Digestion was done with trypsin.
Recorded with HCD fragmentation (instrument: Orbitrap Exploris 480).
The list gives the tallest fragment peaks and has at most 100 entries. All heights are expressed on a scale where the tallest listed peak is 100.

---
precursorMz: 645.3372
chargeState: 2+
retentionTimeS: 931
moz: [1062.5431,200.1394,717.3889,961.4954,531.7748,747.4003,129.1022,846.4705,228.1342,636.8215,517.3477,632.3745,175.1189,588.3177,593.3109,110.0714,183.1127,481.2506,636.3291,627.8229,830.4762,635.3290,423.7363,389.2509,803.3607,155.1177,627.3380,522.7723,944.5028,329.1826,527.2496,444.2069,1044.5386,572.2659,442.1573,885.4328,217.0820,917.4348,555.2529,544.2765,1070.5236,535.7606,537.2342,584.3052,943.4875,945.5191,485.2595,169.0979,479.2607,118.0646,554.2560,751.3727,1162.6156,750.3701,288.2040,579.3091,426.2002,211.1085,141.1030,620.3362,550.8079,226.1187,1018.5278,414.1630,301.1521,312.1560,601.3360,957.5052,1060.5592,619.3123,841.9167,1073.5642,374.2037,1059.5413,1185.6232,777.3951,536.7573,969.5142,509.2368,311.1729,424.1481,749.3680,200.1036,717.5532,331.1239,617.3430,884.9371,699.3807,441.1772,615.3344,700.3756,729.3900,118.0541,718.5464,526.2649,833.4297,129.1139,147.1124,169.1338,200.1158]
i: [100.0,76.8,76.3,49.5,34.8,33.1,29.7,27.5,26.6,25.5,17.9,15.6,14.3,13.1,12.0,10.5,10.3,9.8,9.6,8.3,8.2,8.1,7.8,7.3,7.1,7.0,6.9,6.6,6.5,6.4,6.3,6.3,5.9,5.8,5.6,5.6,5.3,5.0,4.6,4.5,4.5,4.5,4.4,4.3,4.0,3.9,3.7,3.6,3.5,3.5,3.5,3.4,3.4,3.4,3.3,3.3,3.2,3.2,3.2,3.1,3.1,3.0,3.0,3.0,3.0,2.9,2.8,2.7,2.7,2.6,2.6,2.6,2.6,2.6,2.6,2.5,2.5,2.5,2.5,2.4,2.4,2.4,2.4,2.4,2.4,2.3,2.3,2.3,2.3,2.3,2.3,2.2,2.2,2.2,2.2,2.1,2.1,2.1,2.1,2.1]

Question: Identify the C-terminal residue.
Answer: Arginine (R)

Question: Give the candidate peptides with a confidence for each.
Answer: {"NLTDVDDKTIR": "99%"}

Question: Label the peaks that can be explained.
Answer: 175.12: y1; 288.20: y2; 389.25: y3; 517.35: y4; 632.37: y5; 747.40: y6; 374.20: y6 2+; 846.47: y7; 423.74: y7 2+; 961.50: y8; 481.25: y8 2+; 1062.54: y9; 531.77: y9 2+; 588.32: y10 2+; 228.13: b2; 329.18: b3; 444.21: b4; 729.39: y6-H2O; 943.49: y8-H2O; 1044.54: y9-H2O; 522.77: y9-H2O 2+; 579.31: y10-H2O 2+; 211.11: b2-NH3; 311.17: b3-H2O; 312.16: b3-NH3; 426.20: b4-H2O; 200.14: a2; 636.33: parent-H2O 2+; 636.82: parent-NH3 2+; 217.08: TD internal; 129.11: R immonium
Likely interfering peptide: AGTDNLPTSTGVR, 2+, precursor 644.83. Ions: 572.27: b6; 620.34: y6; 717.39: y7; 830.48: y8; 1059.54: y10